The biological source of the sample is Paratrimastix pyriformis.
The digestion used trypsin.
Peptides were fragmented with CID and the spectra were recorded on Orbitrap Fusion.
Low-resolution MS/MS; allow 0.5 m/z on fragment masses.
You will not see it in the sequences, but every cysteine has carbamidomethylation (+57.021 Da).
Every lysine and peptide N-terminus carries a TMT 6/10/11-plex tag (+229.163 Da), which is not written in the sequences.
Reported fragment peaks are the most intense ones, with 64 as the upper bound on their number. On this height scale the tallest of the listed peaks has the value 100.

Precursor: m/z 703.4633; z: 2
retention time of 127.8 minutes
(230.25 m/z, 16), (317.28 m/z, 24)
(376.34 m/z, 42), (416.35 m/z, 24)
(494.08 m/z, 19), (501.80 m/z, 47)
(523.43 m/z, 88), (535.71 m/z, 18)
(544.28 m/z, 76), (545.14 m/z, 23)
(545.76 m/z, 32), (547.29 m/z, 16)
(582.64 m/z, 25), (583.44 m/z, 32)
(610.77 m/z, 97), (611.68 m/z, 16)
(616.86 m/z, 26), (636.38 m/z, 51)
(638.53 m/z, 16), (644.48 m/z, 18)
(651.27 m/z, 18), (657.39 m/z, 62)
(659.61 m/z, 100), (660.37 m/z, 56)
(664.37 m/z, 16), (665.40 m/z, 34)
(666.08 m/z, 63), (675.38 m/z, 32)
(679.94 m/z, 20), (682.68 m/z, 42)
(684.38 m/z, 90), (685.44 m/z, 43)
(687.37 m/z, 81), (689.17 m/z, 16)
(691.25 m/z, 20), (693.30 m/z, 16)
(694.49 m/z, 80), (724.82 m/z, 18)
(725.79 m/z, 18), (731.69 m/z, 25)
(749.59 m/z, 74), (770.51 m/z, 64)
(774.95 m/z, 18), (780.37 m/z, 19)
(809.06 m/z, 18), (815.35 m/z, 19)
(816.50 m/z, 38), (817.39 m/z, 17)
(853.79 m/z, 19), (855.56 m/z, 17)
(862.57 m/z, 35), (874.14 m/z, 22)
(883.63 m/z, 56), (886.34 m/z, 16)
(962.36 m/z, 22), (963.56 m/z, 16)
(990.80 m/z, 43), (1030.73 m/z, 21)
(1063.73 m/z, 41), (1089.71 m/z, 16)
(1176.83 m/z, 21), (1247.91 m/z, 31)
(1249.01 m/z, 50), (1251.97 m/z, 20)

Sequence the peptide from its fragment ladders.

Neutral precursor mass: 1404.912 Da, from m/z 703.4633 at charge 2+.

The y ladder begins at 19.018 (water plus a proton) and is read from the C-terminus:
y1 376.34: +357.32 = K(+229.16)
y2 523.43: +147.09 = F
y3 636.38: +112.95 = L/I
y4 749.59: +113.21 = L/I
y5 862.57: +112.98 = L/I
y6 990.80: +128.23 = Q
y7 1089.71: +98.91 = V
Intact peptide (MH+) less the final y ion: 316.21 = S with the terminal +229.16

b series (read from the N-terminus; start 1.007, a proton):
b1 317.28: +316.27 = S with the terminal +229.16
b2 416.35: +99.07 = V
b3 544.28: +127.93 = Q
b4 657.39: +113.11 = L/I
b5 770.51: +113.12 = L/I
b6 883.63: +113.12 = L/I
b7 1030.73: +147.10 = F
Gap from the last b ion to MH+ - H2O: 357.18 = K(+229.16)

Peptide match SVQILLFK; calc. mass 1404.911 Da. The ladders do not distinguish L from I.

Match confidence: firm, 99%
Peak assignments:
| m/z | ion |
|---|---|
| 317.28 | b1 |
| 376.34 | y1 |
| 416.35 | b2 |
| 523.43 | y2 |
| 544.28 | b3 |
| 545.14 | b3 isotope |
| 545.76 | y7 2+ |
| 636.38 | y3 |
| 657.39 | b4 |
| 694.49 | precursor-H2O 2+ |
| 749.59 | y4 |
| 770.51 | b5 |
| 862.57 | y5 |
| 883.63 | b6 |
| 990.80 | y6 |
| 1030.73 | b7 |
| 1089.71 | y7 |